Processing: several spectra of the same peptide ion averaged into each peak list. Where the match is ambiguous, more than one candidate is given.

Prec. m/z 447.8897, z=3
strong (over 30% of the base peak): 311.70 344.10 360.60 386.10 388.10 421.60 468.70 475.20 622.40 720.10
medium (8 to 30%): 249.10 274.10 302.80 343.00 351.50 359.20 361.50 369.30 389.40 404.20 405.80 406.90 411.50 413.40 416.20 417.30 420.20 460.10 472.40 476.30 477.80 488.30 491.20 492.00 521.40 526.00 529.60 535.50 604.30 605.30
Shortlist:
* QHPELDFSNVR 0.99
Modified residues: none | Monoisotopic mass: 1340.6473 Da | Explained intensity: 50% | Protein match: Nuclear movement protein nudc (nudc, O60166) | Position in protein: 153-163 | Taxon: Schizosaccharomyces pombe
Peak identities: 249.10 b2-17; 274.10 y2; 311.70 y5^2+; 360.60 b6^2+; 369.30 y6^2+; 388.10 y3; 468.70 b8-18^2+; 475.20 y4; 476.30 y4 isotope; 477.80 b8^2+; 492.00 b4; 605.30 b5; 622.40 y5; 720.10 b6

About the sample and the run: The sample is from Schizosaccharomyces pombe. Acquired with CID fragmentation. Fragment m/z values are accurate only to about 0.5.